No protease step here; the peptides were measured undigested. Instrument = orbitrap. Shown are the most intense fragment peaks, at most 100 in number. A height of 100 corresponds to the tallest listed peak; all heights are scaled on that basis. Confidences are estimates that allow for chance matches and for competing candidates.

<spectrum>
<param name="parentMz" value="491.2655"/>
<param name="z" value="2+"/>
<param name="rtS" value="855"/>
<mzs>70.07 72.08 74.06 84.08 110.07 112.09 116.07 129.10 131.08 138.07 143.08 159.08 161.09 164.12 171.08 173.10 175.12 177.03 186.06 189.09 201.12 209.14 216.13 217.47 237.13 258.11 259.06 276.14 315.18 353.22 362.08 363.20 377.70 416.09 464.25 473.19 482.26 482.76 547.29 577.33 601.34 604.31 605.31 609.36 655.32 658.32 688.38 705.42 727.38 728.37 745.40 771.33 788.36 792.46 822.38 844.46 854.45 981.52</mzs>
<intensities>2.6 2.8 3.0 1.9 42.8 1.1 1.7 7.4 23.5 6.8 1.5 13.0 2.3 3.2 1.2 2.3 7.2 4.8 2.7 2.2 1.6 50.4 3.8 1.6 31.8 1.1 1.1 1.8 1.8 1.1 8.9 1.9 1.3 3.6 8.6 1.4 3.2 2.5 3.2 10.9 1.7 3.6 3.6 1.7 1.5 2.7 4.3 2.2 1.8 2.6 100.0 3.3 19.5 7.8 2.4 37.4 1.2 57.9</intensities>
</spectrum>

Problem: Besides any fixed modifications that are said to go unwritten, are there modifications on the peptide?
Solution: Negative.

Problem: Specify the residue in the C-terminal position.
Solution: It is arginine (R).

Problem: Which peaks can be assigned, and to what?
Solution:
- 745.40: y(7)
- 981.52: parent
- 209.14: a(2)
- 110.07: H immonium
- 844.46: y(8)
- 237.13: b(2)
- 131.08: int. SA-CO
- 159.08: int. SA
- 175.12: y(1)
- 688.38: y(6)
- 482.26: parent-H2O 2+
- 72.08: V immonium
- 728.37: y(7)-NH3
- 482.76: parent-NH3 2+
- 276.14: b(3)-H2O
- 727.38: y(7)-H2O
- 601.34: y(5)
- 112.09: R-NH3 immonium

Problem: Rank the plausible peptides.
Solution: HVGSAQQVR
Estimated confidence: almost certain, 99%
Lower-ranked matches: -

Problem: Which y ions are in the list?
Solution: y1, y5, y6, y7 and y8.

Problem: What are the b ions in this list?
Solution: b2.

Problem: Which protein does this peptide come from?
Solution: E3 ubiquitin-protein ligase UBR4 (UBR4, Q5T4S7), residues 351 to 359.

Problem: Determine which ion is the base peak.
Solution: The ion y(7) gives the peak at m/z 745.40; it corresponds to the last 7 residues (GSAQQVR), charge 1+.